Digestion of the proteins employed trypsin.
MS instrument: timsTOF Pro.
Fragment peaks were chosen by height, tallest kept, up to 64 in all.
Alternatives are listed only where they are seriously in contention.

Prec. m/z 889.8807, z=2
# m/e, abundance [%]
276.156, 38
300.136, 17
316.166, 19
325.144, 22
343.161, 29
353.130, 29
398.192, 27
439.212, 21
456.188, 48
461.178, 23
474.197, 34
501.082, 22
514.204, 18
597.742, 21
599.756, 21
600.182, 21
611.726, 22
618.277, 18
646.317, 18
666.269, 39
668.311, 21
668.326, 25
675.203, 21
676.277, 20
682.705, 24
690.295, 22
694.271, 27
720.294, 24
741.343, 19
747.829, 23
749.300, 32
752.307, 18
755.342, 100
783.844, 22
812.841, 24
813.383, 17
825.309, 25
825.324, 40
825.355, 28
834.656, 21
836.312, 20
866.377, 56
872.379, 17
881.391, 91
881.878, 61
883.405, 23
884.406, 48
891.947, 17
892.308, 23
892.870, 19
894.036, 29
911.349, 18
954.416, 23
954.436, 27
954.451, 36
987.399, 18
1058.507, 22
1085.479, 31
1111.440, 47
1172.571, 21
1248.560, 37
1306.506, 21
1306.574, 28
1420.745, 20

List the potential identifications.
PGSTMGYMAQSTQYEK (confident)

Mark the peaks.
276.156 is y2, 325.144 is b4-H2O, 343.161 is b4, 439.212 is y3, 456.188 is b5-H2O, 474.197 is b5, 668.326 is y5, 676.277 is b7-H2O, 694.271 is b7, 755.342 is y6, 812.841 is y14^2+, 825.324 is b8, 866.377 is y7-NH3, 881.391 is prec-NH3^2+, 883.405 is y7, 954.451 is y8, 1085.479 is y9, 1111.440 is b11, 1248.560 is y10

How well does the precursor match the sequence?
Compared with the calculated m/z (889.8898), the error amounts to -10.3 ppm.